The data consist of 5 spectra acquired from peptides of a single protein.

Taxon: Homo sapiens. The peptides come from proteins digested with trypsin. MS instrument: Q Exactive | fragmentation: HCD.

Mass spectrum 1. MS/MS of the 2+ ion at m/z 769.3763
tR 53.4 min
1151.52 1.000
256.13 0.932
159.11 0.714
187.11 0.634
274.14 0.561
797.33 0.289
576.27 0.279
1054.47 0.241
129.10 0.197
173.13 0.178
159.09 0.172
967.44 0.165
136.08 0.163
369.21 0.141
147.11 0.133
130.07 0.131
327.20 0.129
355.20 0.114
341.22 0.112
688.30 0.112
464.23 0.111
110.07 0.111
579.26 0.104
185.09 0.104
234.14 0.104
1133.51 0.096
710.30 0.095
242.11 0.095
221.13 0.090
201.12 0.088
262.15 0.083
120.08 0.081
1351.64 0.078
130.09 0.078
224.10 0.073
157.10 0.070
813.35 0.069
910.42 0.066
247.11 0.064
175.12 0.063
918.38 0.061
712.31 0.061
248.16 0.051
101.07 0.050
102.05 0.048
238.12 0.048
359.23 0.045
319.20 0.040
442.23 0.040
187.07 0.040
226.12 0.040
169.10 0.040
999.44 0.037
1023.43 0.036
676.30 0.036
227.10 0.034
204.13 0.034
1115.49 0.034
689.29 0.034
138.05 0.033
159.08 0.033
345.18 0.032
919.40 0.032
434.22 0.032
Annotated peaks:
y1 147.11
y2 234.14
y4 464.23
y5 579.26
y6 710.30
y7 797.33
y8 910.42
y9 967.44
y10 1054.47
y11 1151.52
y11++ 576.27
y13 1351.64
b2 187.11
b3 274.14
y1-H2O 129.10
y1-NH3 130.09
y3-H2O 345.18
y11-H2O 1133.51
b2-H2O 169.10
b3-H2O 256.13
b4-H2O 369.21
a2 159.11
internal PS-CO 157.10
internal SL-CO 173.13
internal PS 185.09
internal SL 201.12
internal PSG-H2O 224.10
internal PSG 242.11
internal LPSG 355.20
internal PSGIS 442.23
E immonium 102.05
Candidates, best first:
  SVSLPSGISMDTESK (confident, 99%)

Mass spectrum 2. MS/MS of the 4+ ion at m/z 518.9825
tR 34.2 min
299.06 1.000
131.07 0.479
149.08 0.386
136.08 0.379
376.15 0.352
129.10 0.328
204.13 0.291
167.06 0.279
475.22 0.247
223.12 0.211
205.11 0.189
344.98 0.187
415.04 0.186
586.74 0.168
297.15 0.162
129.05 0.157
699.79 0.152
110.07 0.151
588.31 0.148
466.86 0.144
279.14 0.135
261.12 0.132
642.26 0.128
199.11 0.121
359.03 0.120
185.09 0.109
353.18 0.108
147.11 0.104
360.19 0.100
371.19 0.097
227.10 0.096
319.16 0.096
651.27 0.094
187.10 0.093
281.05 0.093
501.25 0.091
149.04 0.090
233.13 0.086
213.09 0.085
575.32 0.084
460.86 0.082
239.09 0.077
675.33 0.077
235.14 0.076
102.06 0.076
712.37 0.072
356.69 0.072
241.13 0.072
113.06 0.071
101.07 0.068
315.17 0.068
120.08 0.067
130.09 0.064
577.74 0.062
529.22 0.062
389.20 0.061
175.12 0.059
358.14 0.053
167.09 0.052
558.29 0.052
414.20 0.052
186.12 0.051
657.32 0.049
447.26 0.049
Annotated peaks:
y1 147.11
y2 204.13
y3 319.16
y4 447.26
y5 575.32
y6 712.37
y6++ 356.69
y7++ 414.20
y10++ 586.74
y11++ 651.27
y12++ 699.79
y12+++ 466.86
b2 213.09
b3 376.15
b4 475.22
b5 588.31
b6 675.33
y1-H2O 129.10
y1-NH3 130.09
y2-H2O 186.12
y5-NH3 558.29
y10-H2O++ 577.74
y11-H2O++ 642.26
b3-H2O 358.14
b6-H2O 657.32
a2 185.09
internal PYV 360.19
Q immonium 101.07
E immonium 102.06
H immonium 110.07
Y immonium 136.08
Candidates, best first:
  DPYVLSPEDDDDHQKDGK (confident, 99%)

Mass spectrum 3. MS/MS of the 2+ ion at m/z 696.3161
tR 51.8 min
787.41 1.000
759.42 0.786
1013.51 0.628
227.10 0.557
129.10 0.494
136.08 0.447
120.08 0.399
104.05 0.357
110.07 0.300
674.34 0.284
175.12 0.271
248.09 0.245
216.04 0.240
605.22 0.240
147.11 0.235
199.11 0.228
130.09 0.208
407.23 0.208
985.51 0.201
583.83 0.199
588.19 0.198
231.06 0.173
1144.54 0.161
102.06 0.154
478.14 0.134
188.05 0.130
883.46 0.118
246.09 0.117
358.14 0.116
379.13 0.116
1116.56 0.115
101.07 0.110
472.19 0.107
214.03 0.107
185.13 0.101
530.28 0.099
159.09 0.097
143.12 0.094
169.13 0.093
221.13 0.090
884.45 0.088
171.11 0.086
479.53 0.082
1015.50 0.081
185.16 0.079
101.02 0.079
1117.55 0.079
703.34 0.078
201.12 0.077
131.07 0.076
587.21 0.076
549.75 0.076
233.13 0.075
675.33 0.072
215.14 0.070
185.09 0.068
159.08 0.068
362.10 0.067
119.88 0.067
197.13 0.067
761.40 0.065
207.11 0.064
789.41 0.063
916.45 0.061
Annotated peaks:
y2 248.09
y3 379.13
y5 605.22
b4 530.28
b6 674.34
b7 787.41
b8 884.45
b9 1013.51
b10 1144.54
y2-NH3 231.06
y3-NH3 362.10
y5-H2O 587.21
y5-NH3 588.19
a7 759.42
a9 985.51
internal PEM 358.14
internal PEMN 472.19
E immonium 102.06
M immonium 104.05
Candidates, best first:
  RMLESGLPEMND (confident, 99%)

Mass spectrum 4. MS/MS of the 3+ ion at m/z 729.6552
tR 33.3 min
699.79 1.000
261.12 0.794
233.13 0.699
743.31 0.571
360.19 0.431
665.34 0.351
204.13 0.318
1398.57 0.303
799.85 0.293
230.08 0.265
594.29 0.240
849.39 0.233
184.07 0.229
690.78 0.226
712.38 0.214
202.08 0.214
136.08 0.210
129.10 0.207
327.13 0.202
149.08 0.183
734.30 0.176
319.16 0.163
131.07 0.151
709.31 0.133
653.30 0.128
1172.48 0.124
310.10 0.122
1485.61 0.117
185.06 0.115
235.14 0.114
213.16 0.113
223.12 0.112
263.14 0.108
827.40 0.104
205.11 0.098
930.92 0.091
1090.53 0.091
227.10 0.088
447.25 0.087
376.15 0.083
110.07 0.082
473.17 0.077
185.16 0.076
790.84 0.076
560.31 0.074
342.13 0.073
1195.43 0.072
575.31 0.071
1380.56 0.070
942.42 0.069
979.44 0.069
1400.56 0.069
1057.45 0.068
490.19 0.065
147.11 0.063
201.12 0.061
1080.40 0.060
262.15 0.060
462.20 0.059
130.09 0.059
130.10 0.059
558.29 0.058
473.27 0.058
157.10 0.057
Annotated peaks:
y1 147.11
y2 204.13
y3 319.16
y4 447.25
y5 575.31
y6 712.38
y7 827.40
y8 942.42
y9 1057.45
y10 1172.48
y12 1398.57
y12++ 699.79
y13 1485.61
y13++ 743.31
y14++ 799.85
y15++ 849.39
y16++ 930.92
y17++ 979.44
y17+++ 653.30
b2 230.08
b3 327.13
b4 490.19
y1-H2O 129.10
y1-NH3 130.09
y5-NH3 558.29
y12-H2O 1380.56
y12-H2O++ 690.78
y13-H2O++ 734.30
y14-H2O++ 790.84
b3-NH3 310.10
b4-NH3 473.17
a2 202.08
a4 462.20
internal VL-CO 185.16
internal LS 201.12
internal VL 213.16
internal PE 227.10
internal PY-CO 233.13
internal YV-CO 235.14
internal PY 261.12
internal YV 263.14
internal PED 342.13
internal PYV 360.19
internal DPY 376.15
internal PYVL 473.27
internal PYVLS 560.31
H immonium 110.07
Y immonium 136.08
Candidates, best first:
  NDPYVLSPEDDDDHQKDGK (confident, 99%)

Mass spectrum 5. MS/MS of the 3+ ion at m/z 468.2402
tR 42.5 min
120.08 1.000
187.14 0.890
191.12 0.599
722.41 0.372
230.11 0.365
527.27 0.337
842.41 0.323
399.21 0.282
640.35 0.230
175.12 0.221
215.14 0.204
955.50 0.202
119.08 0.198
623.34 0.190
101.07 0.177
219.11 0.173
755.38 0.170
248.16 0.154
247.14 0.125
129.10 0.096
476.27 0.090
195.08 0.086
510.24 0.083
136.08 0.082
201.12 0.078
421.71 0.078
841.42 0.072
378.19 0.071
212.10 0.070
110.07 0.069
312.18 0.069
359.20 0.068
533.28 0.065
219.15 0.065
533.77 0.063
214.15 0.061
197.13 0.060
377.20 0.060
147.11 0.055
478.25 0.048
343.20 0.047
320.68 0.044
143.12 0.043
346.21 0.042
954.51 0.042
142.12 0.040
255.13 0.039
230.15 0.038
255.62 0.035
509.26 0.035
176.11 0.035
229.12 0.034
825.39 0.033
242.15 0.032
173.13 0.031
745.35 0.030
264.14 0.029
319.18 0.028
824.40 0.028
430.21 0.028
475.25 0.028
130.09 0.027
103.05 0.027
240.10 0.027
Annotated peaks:
y1 175.12
y2 312.18
y3 399.21
y4 527.27
y4++ 264.14
y5 640.35
y5++ 320.68
y6 755.38
y6++ 378.19
y7 842.41
y7++ 421.71
y8 955.50
y8++ 478.25
b2 219.11
y4-H2O 509.26
y4-NH3 510.24
y4-H2O++ 255.13
y4-NH3++ 255.62
y7-H2O 824.40
y7-NH3 825.39
y9-H2O++ 533.28
y9-NH3++ 533.77
b4-H2O 430.21
b7-H2O 745.35
a2 191.12
internal LS-CO 173.13
internal LS 201.12
internal TQ-H2O 212.10
internal QL-CO 214.15
internal N(deam)L 229.12
internal TQ 230.11
internal QL 242.15
internal TQL 343.20
Q immonium 101.07
H immonium 110.07
F immonium 120.08
Candidates, best first:
  AFTQLSN(deam)LQSHR (confident, 99%)

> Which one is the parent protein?
Zinc finger protein 384 (ZNF384, Q8TF68).

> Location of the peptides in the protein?
SVSLPSGISMDTESK (58-72), RMLESGLPEMND (198-209), NDPYVLSPEDDDDHQKDGK (208-226), DPYVLSPEDDDDHQKDGK (209-226), AFTQLSNLQSHR (383-394).

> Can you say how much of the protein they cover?
They cover 56 of 577 residues (10%).